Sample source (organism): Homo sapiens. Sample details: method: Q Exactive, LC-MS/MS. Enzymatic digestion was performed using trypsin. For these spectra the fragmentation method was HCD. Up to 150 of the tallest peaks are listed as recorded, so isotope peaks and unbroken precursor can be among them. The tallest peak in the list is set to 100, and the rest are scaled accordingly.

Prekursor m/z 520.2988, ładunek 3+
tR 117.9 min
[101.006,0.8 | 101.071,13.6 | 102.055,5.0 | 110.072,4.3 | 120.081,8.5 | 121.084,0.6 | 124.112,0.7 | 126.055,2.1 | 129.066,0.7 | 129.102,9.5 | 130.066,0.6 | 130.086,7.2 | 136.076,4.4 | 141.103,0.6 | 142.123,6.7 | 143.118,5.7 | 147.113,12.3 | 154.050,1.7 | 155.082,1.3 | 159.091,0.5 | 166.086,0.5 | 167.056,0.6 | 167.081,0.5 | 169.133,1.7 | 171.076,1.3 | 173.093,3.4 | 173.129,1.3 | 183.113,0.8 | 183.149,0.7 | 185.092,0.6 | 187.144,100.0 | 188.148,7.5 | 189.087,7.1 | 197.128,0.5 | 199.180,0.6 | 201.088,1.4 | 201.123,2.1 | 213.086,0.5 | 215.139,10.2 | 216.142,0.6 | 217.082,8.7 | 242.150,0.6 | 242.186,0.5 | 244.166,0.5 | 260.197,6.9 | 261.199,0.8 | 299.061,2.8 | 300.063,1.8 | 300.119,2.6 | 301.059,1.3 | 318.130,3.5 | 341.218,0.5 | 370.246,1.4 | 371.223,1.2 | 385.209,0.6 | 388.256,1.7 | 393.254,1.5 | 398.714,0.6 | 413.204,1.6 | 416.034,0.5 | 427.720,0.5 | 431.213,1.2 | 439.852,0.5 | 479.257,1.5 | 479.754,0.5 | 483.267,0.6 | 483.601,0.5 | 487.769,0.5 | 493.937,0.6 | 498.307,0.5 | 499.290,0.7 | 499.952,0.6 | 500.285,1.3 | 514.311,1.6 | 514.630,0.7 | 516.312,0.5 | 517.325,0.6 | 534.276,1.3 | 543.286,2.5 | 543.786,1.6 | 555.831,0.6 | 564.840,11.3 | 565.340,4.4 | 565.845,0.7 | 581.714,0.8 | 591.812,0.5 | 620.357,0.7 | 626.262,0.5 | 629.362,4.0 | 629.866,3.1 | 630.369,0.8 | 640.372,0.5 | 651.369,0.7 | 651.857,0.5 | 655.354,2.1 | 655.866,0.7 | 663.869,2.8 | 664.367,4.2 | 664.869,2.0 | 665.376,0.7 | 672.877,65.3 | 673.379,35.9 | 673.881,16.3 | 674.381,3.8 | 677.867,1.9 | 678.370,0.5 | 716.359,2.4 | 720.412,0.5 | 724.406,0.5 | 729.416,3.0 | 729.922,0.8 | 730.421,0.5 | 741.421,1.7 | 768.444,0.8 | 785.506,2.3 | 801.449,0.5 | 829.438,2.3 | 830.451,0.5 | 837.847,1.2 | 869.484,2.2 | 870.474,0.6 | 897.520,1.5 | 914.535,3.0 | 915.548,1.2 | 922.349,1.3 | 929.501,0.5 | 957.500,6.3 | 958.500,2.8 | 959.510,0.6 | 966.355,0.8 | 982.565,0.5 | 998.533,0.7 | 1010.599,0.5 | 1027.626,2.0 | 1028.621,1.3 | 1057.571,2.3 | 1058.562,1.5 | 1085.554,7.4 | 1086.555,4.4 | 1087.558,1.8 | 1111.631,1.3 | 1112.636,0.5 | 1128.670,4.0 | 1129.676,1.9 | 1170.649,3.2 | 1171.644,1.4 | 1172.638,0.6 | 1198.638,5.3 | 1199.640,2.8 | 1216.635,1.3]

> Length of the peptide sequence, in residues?
Number of residues: 13.

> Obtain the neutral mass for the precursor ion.
It is 1557.875 Da, since (m/z − 1.00728) × 3 gives that value.

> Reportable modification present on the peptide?
No, there is none to report.

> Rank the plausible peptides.
TISETIERLQQLK - 99%

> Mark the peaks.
[(147.113, "y1 +K"), (260.197, "y2 +L"), (388.256, "y3 +Q"), (516.312, "y4 +Q"), (785.506, "y6 +RL"), (393.254, "y6^2"), (914.535, "y7 +E"), (1027.626, "y8 +I"), (514.311, "y8^2"), (1128.670, "y9 +T"), (564.840, "y9^2"), (629.362, "y10^2 +E"), (672.877, "y11^2 +S"), (729.416, "y12^2 +I"), (215.139, "b2 +TI"), (431.213, "b4 +SE"), (129.102, "y1-18"), (130.086, "y1-17"), (242.186, "y2-18"), (370.246, "y3-18"), (498.307, "y4-18"), (499.290, "y4-17"), (897.520, "y7-17"), (1010.599, "y8-17"), (555.831, "y9-18^2"), (620.357, "y10-18^2"), (663.869, "y11-18^2"), (664.367, "y11-17^2"), (720.412, "y12-18^2"), (197.128, "b2-18"), (413.204, "b4-18"), (187.144, "a2"), (173.129, "int. IS-28"), (183.113, "int. IS-18"), (189.087, "int. SE-28"), (201.123, "int. IS"), (217.082, "int. SE"), (242.150, "int. LQ"), (300.119, "int. SET-18"), (318.130, "int. SET"), (500.285, "int. TIER"), (101.071, "immonium Q"), (102.055, "immonium E"), (188.148, "a2 13C"), (216.142, "b2 13C"), (261.199, "y2 13C"), (565.340, "y9^2 13C"), (565.845, "y9^2 13C2"), (629.866, "y10^2 13C"), (630.369, "y10^2 13C2"), (664.869, "y11-17^2 13C"), (665.376, "y11-17^2 13C2"), (673.379, "y11^2 13C"), (673.881, "y11^2 13C2"), (674.381, "y11^2 13C3"), (729.922, "y12^2 13C"), (730.421, "y12^2 13C2"), (1028.621, "y8 13C"), (1129.676, "y9 13C")]

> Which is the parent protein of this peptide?
Threonine--tRNA ligase 1, cytoplasmic (TARS1, P26639), residues 700 to 712.

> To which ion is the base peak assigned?
Identity of m/z 187.144: a2 - the first 2 residues (TI), charge 1+, minus CO.

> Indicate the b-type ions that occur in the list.
b2 and b4.

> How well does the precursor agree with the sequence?
Error in ppm: +1.2 (calculated m/z 520.2982).